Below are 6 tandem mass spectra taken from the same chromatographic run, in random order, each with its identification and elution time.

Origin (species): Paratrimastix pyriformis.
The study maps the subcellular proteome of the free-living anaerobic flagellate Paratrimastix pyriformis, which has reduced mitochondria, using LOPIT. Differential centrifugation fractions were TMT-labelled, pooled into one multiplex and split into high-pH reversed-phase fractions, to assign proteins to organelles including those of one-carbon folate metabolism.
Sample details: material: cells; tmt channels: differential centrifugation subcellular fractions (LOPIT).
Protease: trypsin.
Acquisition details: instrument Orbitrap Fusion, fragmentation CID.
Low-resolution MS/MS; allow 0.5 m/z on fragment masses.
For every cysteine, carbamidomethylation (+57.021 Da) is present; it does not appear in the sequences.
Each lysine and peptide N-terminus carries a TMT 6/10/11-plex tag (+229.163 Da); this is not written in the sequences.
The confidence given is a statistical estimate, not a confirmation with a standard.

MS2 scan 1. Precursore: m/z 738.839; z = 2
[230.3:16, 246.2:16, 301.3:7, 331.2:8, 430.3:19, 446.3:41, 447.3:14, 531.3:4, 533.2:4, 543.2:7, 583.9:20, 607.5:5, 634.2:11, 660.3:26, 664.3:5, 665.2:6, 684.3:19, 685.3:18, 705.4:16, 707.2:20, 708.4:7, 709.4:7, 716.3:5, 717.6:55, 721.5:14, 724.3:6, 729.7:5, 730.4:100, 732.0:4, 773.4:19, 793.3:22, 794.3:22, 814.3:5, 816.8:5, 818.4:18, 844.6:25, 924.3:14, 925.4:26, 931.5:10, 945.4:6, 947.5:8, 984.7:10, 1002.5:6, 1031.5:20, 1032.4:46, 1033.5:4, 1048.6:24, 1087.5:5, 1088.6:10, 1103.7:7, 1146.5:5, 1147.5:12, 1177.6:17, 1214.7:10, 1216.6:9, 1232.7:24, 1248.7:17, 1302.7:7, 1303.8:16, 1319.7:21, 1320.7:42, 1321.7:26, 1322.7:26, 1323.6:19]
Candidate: TDSMEMYQSR - firm, 99%
Ion assignments:
b1+	331.2
b2+	446.3
b2+ 13C	447.3
b3+	533.2
b4+	664.3
y5+	684.3
b5+	793.3
b6+	924.3
y8+	1031.5
b7+	1087.5
y9+	1146.5
b9+	1302.7
Retention time: 65.8 min

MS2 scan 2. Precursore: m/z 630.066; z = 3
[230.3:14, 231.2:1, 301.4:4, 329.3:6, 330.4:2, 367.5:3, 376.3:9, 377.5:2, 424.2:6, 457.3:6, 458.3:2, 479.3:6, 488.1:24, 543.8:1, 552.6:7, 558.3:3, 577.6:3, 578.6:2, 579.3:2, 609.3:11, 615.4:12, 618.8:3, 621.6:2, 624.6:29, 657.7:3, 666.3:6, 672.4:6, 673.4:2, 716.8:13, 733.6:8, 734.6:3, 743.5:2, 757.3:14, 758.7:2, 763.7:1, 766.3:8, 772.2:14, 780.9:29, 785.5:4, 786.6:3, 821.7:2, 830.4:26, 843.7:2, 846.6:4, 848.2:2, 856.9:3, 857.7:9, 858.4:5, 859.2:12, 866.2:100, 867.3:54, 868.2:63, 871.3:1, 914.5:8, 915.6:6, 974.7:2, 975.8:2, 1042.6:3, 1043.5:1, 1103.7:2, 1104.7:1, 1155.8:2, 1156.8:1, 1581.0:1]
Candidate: VQTNLEQIKK - firm, 99%
Ion assignments:
a1+	301.4
b1+	329.3
y2++	367.5
y1+	376.3
y1+ 13C	377.5
b2+	457.3
b2+ 13C	458.3
y4++	488.1
y5++	552.6
b3+	558.3
y6++	609.3
b4+	672.4
b4+ 13C	673.4
y8++	716.8
y2+	733.6
y2+ 13C	734.6
b9++	757.3
y9-NH3++	772.2
y9++	780.9
b5+	785.5
y3+	846.6
b6+	914.5
y4+	974.7
b7+	1042.6
b7+ 13C	1043.5
y5+	1103.7
y5+ 13C	1104.7
Retention time: 79.6 min

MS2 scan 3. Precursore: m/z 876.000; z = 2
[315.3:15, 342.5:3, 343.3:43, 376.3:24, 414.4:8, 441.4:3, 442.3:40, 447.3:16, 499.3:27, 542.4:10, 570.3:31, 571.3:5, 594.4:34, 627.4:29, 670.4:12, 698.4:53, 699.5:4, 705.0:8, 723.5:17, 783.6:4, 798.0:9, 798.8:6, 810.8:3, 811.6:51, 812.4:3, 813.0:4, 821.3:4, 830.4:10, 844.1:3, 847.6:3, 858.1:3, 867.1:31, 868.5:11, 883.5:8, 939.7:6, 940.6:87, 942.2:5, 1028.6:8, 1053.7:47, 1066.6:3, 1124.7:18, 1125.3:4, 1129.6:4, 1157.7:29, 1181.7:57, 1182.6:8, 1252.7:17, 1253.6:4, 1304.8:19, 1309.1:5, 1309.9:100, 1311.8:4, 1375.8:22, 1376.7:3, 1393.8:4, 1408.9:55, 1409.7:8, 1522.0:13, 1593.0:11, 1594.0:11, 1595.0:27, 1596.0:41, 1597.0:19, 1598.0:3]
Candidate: LVGAGALGCEFAK - firm, 99%
Ion assignments:
a1+	315.3
b1+	343.3
y1+	376.3
a2+	414.4
b2+	442.3
y2+	447.3
b3+	499.3
a4+	542.4
b4+	570.3
b4+ 13C	571.3
y3+	594.4
b5+	627.4
a6+	670.4
b6+	698.4
b6+ 13C	699.5
y12++	705.0
y4+	723.5
a7+	783.6
b7+	811.6
b7+ 13C	812.4
parent-H2O++	867.1
b8+	868.5
y5+	883.5
y6+	940.6
b9+	1028.6
y7+	1053.7
y8+	1124.7
b10+	1157.7
y9+	1181.7
y9+ 13C	1182.6
y10+	1252.7
y10+ 13C	1253.6
b11+	1304.8
y11+	1309.9
b12+	1375.8
b12+ 13C	1376.7
y12+	1408.9
y12+ 13C	1409.7
Retention time: 115.4 min

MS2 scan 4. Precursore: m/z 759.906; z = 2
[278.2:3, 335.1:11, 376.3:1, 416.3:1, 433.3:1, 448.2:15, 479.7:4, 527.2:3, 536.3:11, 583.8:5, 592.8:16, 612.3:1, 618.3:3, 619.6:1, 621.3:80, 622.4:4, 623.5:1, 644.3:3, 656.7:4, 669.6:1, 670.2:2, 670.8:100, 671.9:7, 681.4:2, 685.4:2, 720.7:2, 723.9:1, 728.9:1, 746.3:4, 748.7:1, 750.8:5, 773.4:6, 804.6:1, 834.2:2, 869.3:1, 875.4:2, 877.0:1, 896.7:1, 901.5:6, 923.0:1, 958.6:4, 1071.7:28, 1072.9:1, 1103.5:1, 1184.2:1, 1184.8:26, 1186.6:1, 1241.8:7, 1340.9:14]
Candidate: SVDLEQGILGVC - firm, 99%
Ion assignments:
y2+	278.2
y3+	335.1
y4+	448.2
y6+	618.3
b4+	644.3
y7+	746.3
parent-H2O++	750.8
b5+	773.4
y8+	875.4
b6+	901.5
b7+	958.6
b8+	1071.7
b9+	1184.8
b10+	1241.8
b11+	1340.9
Retention time: 144.2 min

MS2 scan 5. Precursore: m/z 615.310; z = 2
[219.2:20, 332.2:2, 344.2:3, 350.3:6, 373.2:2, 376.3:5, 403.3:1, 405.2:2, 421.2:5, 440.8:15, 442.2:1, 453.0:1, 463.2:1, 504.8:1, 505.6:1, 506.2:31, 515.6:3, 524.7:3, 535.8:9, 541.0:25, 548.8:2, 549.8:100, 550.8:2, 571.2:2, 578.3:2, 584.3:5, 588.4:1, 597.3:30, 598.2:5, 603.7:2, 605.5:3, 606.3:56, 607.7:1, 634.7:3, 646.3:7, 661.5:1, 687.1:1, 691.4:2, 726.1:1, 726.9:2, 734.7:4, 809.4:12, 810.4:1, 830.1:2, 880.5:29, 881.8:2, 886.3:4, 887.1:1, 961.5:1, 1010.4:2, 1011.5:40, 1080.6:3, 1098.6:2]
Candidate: DLGMYAMSL - firm, 99%
Ion assignments:
y2+	219.2
y3-H2O+	332.2
y3+	350.3
y4+	421.2
y5+	584.3
parent-H2O++	606.3
b4+	646.3
b5+	809.4
b5+ 13C	810.4
b6+	880.5
b7+	1011.5
b8-H2O+	1080.6
Retention time: 148.5 min

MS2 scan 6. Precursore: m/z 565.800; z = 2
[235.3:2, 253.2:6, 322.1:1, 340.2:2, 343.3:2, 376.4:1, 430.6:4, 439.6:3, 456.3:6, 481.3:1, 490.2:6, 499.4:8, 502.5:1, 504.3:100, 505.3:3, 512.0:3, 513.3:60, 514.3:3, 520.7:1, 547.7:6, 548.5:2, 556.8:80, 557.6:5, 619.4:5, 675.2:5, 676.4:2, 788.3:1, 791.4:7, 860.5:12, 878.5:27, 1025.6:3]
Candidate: ILYGDSFS - firm, 99%
Ion assignments:
y2+	253.2
y3+	340.2
b2+	456.3
y5+	512.0
parent-H2O++	556.8
b3+	619.4
y6+	675.2
b5+	791.4
b6-H2O+	860.5
b6+	878.5
b7+	1025.6
Retention time: 126.1 min